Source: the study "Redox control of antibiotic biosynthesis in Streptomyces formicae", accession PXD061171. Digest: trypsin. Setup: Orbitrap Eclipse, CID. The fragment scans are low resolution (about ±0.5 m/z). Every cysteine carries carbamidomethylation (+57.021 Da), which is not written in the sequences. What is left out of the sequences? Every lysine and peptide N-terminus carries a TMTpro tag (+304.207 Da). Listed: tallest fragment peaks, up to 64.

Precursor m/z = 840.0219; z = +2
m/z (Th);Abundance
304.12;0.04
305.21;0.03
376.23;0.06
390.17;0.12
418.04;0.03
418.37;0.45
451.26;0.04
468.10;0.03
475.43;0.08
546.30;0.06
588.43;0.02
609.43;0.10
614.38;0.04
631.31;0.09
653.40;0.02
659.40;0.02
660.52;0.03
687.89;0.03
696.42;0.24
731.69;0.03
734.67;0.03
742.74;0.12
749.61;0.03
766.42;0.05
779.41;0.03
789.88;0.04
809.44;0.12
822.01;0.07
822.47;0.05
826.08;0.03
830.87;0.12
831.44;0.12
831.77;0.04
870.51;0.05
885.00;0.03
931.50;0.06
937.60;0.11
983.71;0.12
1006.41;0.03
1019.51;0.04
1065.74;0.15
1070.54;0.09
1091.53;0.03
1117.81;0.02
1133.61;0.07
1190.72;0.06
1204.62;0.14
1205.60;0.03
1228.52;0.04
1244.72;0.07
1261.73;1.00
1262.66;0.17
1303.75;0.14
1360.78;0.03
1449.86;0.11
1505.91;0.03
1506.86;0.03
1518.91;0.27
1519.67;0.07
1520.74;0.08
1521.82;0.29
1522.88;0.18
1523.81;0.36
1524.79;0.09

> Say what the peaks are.
y1 +K at 451.26, y3 +GT at 609.43, y4 +S at 696.42, y5 +L at 809.44, y6 +Q at 937.60, y7 +Q at 1065.74, y9 +PV at 1261.73, y9 2+ at 631.31, b1 +L at 418.37, b3 +PV at 614.38, b5 +QQ at 870.51, b6 +L at 983.71, y9-NH3 at 1244.72, precursor-H2O 2+ at 830.87, y9 iso1 at 1262.66

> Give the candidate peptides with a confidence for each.
LPVQQLSGTK, almost certain

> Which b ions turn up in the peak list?
b1, b3, b5 and b6.

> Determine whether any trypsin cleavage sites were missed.
No missed sites.